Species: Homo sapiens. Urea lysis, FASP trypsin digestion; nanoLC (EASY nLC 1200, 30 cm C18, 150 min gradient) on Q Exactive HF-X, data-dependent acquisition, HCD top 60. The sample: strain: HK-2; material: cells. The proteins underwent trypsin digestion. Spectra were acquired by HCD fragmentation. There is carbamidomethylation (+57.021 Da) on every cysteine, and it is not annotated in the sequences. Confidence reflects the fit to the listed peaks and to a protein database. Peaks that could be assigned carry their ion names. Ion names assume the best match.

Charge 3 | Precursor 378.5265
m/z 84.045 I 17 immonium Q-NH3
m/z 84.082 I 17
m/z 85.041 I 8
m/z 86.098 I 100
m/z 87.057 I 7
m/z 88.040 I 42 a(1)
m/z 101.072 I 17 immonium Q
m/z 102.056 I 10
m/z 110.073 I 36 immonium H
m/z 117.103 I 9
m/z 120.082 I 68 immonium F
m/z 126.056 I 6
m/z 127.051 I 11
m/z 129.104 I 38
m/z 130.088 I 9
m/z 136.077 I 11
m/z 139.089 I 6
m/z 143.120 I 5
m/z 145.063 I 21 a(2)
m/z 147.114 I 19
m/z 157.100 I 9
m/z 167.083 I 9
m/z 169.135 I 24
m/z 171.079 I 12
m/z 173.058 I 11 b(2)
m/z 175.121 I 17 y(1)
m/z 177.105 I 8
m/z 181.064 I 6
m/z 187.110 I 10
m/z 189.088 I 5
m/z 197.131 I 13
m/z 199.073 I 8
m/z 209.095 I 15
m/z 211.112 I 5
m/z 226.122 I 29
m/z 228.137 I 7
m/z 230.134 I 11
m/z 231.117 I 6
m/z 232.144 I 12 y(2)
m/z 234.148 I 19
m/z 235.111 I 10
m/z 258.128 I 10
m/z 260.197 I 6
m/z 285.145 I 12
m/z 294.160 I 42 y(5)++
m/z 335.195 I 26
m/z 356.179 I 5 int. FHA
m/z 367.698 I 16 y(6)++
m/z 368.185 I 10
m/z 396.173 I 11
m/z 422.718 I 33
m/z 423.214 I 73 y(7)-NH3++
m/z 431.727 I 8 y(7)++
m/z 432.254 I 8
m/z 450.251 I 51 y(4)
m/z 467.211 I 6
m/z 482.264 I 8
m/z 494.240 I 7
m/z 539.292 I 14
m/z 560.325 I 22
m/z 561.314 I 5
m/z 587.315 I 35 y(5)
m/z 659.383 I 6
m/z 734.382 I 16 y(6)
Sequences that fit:
- DGVQFHAFGR: confident, 99%
Intensity explained: 43%
Protein: 116 kDa U5 small nuclear ribonucleoprotein component (EFTUD2, Q15029)
Species: Homo sapiens
Observed mass: 1132.558 Da
Cleavage: one end was not made by the enzyme
Order not fixed by the main ion series: D1-G2, A7-F8